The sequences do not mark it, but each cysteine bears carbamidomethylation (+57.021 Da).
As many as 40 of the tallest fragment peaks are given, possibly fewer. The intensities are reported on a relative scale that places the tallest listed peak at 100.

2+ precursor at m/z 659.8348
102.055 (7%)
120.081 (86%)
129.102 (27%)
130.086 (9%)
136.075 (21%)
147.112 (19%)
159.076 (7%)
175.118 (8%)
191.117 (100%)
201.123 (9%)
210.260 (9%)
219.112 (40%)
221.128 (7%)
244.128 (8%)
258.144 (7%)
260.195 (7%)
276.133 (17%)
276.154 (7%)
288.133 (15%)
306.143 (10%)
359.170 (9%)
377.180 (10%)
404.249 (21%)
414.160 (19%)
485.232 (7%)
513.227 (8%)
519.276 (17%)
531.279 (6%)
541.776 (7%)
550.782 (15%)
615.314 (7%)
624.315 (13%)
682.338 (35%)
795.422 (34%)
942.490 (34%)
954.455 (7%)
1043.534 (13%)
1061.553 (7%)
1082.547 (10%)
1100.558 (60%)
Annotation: y1+ = 147.112 | y2+ = 276.154 | y3+ = 404.249 | y4+ = 519.276 | y5+ = 682.338 | y6+ = 795.422 | y7+ = 942.490 | y9+ = 1100.558 | y9++ = 550.782 | y10++ = 624.315 | b2+ = 219.112 | b3+ = 276.133 | b4+ = 377.180 | y1-H2O+ = 129.102 | y1-NH3+ = 130.086 | y2-H2O+ = 258.144 | y9-H2O+ = 1082.547 | y9-H2O++ = 541.776 | y10-H2O++ = 615.314 | b4-H2O+ = 359.170 | a2+ = 191.117 | int. GT = 159.076 | int. DK = 244.128 | int. FGT-H2O = 288.133 | int. FGT = 306.143 | immonium E = 102.055 | immonium F = 120.081 | immonium Y = 136.075
ID: AFGTFLYDKEK, almost certain
Theoretical neutral mass: 1317.6605 Da | Precursor error: -4.1 ppm | Matched intensity: 86% | Bond coverage: 10 of 10 | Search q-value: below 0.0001 | Protein: Sodium/potassium-transporting ATPase subunit beta-1-like (LOC116291650, A0A6P8HFV6) | Protein positions: 22-32 | Residues the ladder does not order: none

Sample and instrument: Taxonomy: Actinia fragacea. Conditions of this sample: material: nematocysts; extract: SDT buffer protein extract, trypsin digest. Peptides were produced with trypsin as the protease. Spectra were acquired on Q Exactive HF.